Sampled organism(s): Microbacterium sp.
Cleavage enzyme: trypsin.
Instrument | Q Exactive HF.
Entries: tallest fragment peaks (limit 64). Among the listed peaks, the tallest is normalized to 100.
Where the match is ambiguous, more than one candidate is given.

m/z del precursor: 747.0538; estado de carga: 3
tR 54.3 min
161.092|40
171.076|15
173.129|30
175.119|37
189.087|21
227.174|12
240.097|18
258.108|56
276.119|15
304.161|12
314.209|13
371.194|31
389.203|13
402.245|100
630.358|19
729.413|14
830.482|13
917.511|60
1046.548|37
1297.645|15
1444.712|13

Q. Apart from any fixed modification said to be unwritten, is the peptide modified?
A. No, none.

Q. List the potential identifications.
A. TSSLLVGHFNHESTVLDGGLR
Probability correct: 99%
Lower-ranked matches: none found

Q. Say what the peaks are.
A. a2 = 161.092, b2-H2O = 171.076, y1 = 175.119, b2 = 189.087, internal LL = 227.174, b3-H2O = 258.108, b3 = 276.119, internal SLL = 314.209, b4-H2O = 371.194, b4 = 389.203, y4 = 402.245, y6 = 630.358, y8 = 830.482, y9 = 917.511, y10 = 1046.548, y12 = 1297.645, y13 = 1444.712

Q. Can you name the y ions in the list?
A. y1, y4, y6, y8, y9, y10, y12 and y13.

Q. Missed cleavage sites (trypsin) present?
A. No.

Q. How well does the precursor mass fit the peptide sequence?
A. The m/z calculates to 747.0537, so the error is +0.1 ppm.

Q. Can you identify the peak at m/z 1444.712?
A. m/z 1444.712 is due to y13, that is, the last 13 residues (FNHESTVLDGGLR), charge 1+.